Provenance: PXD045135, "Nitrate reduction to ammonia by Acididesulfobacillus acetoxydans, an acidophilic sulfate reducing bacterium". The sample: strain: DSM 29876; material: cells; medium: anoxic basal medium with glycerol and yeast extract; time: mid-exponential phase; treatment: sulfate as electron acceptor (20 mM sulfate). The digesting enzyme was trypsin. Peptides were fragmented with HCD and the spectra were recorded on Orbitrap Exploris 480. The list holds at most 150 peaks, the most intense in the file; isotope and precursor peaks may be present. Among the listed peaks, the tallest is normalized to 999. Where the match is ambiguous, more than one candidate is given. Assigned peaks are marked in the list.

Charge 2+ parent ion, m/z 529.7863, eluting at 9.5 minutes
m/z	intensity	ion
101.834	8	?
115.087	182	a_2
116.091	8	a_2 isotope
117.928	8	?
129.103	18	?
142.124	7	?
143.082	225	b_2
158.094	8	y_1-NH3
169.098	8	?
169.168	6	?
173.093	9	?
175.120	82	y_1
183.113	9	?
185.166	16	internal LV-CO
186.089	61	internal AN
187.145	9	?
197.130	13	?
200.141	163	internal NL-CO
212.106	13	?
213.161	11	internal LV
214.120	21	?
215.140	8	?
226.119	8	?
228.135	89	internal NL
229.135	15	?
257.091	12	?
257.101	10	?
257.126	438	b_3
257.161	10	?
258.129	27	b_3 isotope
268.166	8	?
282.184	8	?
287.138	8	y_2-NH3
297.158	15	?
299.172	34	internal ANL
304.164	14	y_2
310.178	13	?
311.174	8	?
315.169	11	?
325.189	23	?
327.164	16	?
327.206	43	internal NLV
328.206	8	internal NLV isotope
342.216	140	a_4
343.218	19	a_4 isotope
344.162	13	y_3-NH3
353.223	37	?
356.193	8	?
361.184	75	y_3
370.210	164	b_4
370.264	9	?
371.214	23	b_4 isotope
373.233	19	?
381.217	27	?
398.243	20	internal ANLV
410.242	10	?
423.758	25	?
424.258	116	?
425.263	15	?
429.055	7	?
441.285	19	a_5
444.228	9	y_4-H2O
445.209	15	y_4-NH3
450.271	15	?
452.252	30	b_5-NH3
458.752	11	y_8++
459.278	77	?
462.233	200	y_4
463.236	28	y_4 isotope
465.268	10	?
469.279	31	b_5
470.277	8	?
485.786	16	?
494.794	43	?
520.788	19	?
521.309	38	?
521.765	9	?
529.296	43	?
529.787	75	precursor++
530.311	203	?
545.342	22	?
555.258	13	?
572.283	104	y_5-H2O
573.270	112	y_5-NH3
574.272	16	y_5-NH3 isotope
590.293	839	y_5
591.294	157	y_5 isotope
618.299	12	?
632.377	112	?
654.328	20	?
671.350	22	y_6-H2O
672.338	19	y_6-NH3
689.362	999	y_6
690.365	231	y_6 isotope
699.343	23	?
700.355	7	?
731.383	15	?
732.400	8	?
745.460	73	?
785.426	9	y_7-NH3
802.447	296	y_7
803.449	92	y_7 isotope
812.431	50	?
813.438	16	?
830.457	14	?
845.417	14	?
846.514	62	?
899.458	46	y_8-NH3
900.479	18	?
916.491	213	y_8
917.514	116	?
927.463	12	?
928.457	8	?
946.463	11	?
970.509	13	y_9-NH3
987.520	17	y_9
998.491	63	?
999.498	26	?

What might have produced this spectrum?
1. AANLVQTGER, near certain, 99%
Likely interfering peptide: AAATLSEKIR, 2+, precursor 530.31. Ions: b_3 at 214.120, b_4 at 315.169, y_4 at 545.342, y_5 at 632.377, y_6 at 745.460, y_7 at 846.514